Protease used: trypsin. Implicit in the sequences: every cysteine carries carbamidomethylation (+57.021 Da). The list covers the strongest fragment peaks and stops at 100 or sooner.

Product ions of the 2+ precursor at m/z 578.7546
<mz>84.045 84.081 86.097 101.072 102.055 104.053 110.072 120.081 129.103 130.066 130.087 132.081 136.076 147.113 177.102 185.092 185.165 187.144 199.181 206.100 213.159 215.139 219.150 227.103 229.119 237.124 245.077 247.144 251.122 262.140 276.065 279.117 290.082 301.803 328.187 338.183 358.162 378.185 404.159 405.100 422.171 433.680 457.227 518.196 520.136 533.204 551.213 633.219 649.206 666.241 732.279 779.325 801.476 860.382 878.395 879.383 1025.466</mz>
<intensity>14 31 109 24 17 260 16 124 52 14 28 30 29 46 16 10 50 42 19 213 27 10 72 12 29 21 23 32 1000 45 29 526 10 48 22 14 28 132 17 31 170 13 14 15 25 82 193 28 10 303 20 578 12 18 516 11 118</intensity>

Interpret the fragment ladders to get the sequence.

A precursor at m/z 578.7546 with charge 2+ means a neutral mass of 1155.495 Da.

y series, C-terminal end first, starting from the mass of water plus a proton (19.018):
y1 147.113: +128.095 = K
y2 262.140: +115.027 = D
y3 422.171: +160.031 = C(+57.02)
y4 551.213: +129.042 = E
y5 666.241: +115.028 = D
y6 779.325: +113.084 = L/I
y7 878.395: +99.070 = V
y8 1025.466: +147.071 = F
MH+ - last y ion: 131.04 = M

Reading the b ions from the N-terminus, with a proton (1.007) as the start:
b2 279.117: +278.110 = perhaps D + Y, or F + M (order unknown)
b3 378.185: +99.068 = V

With a calculated mass of 1155.494 Da, MFVLDECDK is the matched peptide. The ladders do not distinguish L from I.

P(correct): 99%
Fragment assignments:
- 84.045: immonium E-H2O
- 84.081: immonium K-NH3
- 86.097: immonium L/I
- 102.055: immonium E
- 104.053: immonium M
- 120.081: immonium F
- 129.103: y1-H2O
- 130.087: y1-NH3
- 147.113: y1
- 185.165: internal VL-CO
- 213.159: internal VL
- 219.150: internal FV-CO
- 229.119: internal LD
- 245.077: internal DE
- 247.144: internal FV
- 251.122: a2
- 262.140: y2
- 276.065: internal CD
- 279.117: b2
- 290.082: internal EC
- 328.187: internal VLD
- 358.162: internal LDE
- 378.185: b3
- 404.159: y3-H2O
- 422.171: y3
- 457.227: internal VLDE
- 518.196: internal LDEC
- 520.136: internal DECD
- 533.204: y4-H2O
- 551.213: y4
- 666.241: y5
- 779.325: y6
- 860.382: y7-H2O
- 878.395: y7
- 1025.466: y8